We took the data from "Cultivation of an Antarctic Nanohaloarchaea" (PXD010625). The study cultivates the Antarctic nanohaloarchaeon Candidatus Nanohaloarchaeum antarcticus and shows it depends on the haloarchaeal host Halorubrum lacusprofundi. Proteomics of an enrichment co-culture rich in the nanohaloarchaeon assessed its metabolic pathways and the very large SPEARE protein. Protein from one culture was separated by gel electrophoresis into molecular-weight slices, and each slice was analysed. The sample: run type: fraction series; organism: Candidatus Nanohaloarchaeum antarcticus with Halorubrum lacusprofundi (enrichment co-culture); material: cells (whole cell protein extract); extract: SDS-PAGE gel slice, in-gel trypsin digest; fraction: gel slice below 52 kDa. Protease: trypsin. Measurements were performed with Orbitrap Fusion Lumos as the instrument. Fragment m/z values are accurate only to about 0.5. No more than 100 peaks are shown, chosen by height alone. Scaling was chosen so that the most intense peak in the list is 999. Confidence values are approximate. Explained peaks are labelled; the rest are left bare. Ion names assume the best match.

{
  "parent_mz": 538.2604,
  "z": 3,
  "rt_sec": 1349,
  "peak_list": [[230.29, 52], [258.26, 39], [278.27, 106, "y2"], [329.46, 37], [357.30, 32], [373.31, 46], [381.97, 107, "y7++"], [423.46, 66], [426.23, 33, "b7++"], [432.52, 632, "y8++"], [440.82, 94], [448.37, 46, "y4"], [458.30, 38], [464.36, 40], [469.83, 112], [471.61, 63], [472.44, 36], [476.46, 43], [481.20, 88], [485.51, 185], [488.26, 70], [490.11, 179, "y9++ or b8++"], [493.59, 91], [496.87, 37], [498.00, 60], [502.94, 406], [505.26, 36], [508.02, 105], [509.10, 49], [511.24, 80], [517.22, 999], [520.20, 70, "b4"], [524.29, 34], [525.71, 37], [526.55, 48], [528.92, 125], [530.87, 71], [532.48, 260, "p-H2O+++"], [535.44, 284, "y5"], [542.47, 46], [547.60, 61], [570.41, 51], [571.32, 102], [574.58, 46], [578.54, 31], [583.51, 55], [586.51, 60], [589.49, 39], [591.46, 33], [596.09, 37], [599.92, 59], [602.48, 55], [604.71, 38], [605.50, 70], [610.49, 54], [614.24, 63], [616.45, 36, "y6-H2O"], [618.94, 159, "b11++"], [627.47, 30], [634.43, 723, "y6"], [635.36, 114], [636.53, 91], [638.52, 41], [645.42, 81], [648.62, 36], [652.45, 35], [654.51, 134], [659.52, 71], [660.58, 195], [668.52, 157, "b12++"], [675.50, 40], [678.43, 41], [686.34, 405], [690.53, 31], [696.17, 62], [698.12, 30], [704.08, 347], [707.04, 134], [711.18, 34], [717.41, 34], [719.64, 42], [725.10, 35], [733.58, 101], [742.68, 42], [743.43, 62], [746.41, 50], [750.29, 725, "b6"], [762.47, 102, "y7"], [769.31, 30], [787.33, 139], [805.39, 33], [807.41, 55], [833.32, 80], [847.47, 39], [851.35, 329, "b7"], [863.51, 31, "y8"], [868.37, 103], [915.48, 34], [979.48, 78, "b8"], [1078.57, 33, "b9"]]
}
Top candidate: SRM(ox)EDDTKVSAVMK 99%
Modified residues: oxidation on M3; Molecular formula: C64H113N19O25S2; Calculated monoisotopic mass: 1611.7596 Da; Error: -0.2 ppm; Explained intensity: 37%; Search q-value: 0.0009; Precursor neutral mass: 1611.759 Da